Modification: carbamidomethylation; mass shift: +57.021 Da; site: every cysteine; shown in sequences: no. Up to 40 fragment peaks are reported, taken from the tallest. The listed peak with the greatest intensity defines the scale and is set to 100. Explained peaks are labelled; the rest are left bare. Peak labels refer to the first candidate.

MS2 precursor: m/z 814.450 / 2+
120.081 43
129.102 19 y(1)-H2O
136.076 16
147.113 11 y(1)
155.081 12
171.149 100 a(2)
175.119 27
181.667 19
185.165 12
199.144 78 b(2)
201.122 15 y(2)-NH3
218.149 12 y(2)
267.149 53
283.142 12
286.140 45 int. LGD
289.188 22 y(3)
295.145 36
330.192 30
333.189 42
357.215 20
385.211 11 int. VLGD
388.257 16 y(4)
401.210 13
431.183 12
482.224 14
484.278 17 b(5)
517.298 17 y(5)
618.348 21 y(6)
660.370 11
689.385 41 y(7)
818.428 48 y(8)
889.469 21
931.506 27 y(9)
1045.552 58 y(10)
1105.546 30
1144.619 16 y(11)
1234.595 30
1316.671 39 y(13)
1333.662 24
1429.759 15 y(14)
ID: VVLGDVNLEATEVAAK
Assignment confidence: almost certain, 99%
Mods: none
Chemical formula: C71H122N18O25
Calculated monoisotopic mass: 1626.8829 Da
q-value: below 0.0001
Source protein: Uncharacterized oxidoreductase Rv1350 (fabG2, P9WGR9)
Species: Mycobacterium tuberculosis

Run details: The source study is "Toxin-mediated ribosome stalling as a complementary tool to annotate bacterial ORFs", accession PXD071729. The sample analysed here came from Mycobacterium tuberculosis H37Rv. Cleaved with trypsin. Source instrument: Orbitrap Eclipse.